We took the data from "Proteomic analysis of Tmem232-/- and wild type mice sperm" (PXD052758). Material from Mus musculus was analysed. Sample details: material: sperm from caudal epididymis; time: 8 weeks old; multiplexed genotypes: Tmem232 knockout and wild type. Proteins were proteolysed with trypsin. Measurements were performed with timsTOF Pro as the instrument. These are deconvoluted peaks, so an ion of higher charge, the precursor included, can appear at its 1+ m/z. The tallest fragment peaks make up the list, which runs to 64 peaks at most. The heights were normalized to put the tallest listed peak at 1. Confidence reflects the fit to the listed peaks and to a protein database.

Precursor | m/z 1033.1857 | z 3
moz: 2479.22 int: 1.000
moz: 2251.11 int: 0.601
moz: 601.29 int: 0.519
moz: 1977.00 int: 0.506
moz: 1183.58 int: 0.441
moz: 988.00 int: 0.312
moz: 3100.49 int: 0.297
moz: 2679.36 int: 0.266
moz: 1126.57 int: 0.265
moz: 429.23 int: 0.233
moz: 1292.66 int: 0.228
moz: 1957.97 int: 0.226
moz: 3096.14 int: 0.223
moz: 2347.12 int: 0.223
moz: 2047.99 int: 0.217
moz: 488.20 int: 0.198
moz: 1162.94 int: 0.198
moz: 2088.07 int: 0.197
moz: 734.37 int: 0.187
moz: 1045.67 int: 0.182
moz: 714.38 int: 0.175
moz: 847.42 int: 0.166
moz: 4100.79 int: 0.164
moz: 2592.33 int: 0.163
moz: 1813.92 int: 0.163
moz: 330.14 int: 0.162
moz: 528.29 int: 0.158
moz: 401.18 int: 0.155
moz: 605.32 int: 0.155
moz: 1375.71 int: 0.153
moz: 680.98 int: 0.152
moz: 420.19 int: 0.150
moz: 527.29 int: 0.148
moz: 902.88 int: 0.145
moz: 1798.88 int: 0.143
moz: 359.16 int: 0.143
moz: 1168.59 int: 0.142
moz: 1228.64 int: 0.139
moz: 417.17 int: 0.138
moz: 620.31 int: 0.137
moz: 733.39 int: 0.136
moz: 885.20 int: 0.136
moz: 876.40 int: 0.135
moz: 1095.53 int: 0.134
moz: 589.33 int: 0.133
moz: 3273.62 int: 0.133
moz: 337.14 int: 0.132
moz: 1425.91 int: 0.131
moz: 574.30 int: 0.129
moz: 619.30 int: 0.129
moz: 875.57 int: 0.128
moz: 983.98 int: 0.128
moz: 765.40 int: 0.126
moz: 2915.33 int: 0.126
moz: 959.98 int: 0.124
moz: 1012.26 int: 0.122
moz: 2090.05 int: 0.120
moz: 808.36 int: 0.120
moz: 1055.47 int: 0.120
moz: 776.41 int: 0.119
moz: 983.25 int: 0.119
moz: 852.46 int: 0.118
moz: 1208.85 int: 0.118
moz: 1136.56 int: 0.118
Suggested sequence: EFAASLLDYIGSQAQYLHTFMAITHAAK (90%)
Molecular formula: C142H213N35O41S
Theoretical neutral mass: 3096.5379 Da
Precursor error: -0.8 ppm
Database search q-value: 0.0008
Organism: Mus musculus
Observed mass: 3096.535 Da
Stretches of unproven order: E1-A3, G11-I23, T24-K28
Annotation: 401.18 is b4-H2O+; 527.29 is y5+; 601.29 is b6-H2O+; 605.32 is y11-H2O++; 619.30 is b6+; 714.38 is b7-H2O+; 847.42 is b8+; 988.00 is y18++; 1183.58 is y21++; 1375.71 is y25++; 1813.92 is y16-NH3+; 1957.97 is y18-NH3+; 2088.07 is y19+; 2251.11 is y20+; 2479.22 is y22+; 2592.33 is y23+; 2679.36 is y24+